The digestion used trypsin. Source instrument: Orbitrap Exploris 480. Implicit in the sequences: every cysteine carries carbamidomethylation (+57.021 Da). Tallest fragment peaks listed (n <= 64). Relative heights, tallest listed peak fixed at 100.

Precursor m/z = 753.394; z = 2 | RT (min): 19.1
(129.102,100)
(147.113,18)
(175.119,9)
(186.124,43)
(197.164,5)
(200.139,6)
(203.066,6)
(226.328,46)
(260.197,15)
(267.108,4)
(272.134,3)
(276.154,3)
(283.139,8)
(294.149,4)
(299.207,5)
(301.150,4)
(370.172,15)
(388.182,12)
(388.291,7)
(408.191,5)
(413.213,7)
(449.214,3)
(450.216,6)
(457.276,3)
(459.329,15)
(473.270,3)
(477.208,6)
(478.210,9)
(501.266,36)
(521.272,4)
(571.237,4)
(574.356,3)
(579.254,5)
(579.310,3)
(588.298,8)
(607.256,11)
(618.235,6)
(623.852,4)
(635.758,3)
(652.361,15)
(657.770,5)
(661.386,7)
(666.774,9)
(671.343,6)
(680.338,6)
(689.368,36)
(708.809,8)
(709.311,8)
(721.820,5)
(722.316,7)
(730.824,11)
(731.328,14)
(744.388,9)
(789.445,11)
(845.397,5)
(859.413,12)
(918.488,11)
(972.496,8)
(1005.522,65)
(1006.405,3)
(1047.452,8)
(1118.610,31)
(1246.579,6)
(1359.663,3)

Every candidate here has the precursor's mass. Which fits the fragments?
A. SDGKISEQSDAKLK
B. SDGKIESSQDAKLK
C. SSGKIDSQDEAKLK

SDGKISEQSDAKLK, choice A.

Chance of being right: 0.99
Peak annotations: [(147.113, "y_1 +K"), (260.197, "y_2 +L"), (388.291, "y_3 +K"), (459.329, "y_4 +A"), (574.356, "y_5 +D"), (661.386, "y_6 +S"), (789.445, "y_7 +Q"), (918.488, "y_8 +E"), (1005.522, "y_9 +S"), (1118.610, "y_10 +I"), (623.852, "y_11++ +K"), (652.361, "y_12++ +G"), (203.066, "b_2 +SD"), (388.182, "b_4 +GK"), (501.266, "b_5 +I"), (588.298, "b_6 +S"), (845.397, "b_8 +EQ"), (1047.452, "b_10 +SD"), (1246.579, "b_12 +AK"), (1359.663, "b_13 +L"), (680.338, "b_13++"), (129.102, "y_1-H2O"), (370.172, "b_4-H2O"), (671.343, "b_13-H2O++"), (473.270, "a_5"), (744.388, "prec-H2O++"), (186.124, "int(GK)"), (200.139, "int(AK)"), (299.207, "int(GKI)"), (301.150, "int(DGK)")]